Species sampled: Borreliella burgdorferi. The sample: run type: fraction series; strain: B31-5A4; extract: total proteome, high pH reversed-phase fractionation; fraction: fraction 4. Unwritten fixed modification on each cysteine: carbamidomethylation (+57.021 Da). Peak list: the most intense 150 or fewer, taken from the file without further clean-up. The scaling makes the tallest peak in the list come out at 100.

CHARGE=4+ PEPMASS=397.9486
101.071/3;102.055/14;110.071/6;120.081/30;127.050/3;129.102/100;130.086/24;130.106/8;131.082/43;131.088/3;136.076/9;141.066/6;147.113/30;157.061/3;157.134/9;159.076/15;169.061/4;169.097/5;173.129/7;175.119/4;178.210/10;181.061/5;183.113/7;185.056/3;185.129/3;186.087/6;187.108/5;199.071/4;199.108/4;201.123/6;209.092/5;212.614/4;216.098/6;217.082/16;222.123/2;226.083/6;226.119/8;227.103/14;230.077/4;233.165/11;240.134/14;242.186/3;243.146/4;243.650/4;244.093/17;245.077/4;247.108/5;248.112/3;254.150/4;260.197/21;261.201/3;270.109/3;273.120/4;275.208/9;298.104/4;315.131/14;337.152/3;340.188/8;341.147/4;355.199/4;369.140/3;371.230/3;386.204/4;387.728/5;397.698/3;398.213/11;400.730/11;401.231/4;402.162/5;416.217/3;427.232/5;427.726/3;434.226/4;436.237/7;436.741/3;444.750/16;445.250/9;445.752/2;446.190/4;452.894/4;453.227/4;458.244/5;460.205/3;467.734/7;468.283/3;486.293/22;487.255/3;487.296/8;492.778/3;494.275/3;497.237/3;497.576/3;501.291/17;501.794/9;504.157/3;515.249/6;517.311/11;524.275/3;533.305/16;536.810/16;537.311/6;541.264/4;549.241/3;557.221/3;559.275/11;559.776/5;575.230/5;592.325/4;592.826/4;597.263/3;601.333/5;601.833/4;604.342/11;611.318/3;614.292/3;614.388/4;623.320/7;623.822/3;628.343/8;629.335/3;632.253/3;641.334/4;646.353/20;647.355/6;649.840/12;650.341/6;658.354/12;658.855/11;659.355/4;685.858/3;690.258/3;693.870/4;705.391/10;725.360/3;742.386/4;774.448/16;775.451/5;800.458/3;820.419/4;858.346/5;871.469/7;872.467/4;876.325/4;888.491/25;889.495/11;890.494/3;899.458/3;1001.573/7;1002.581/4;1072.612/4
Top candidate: VDEKSDN(+0.98)GEKPEIK, 0.99
Explained intensity: 27%
Observed mass: 1587.765 Da
Stretches of unproven order: D2-E3, K4-S5, G8-E9, P11-E12
What each peak is: 102.055 [imm E], 129.102 [y1-18], 130.086 [y1-17], 130.106 [y1-18 iso1], 131.088 [y1-17 iso1], 147.113 [y1], 187.108 [a2], 242.186 [y2-18], 260.197 [y2], 261.201 [y2 iso1], 371.230 [y3-18], 400.730 [y7(2+)], 401.231 [y7(2+) iso1], 458.244 [y8(2+)], 468.283 [y4-18], 486.293 [y4], 487.296 [y4 iso1], 497.237 [y13(3+)], 497.576 [y13(3+) iso1], 541.264 [b5-18], 559.275 [b5], 614.388 [y5], 623.320 [y11(2+)], 623.822 [y11(2+) iso1], 800.458 [y7]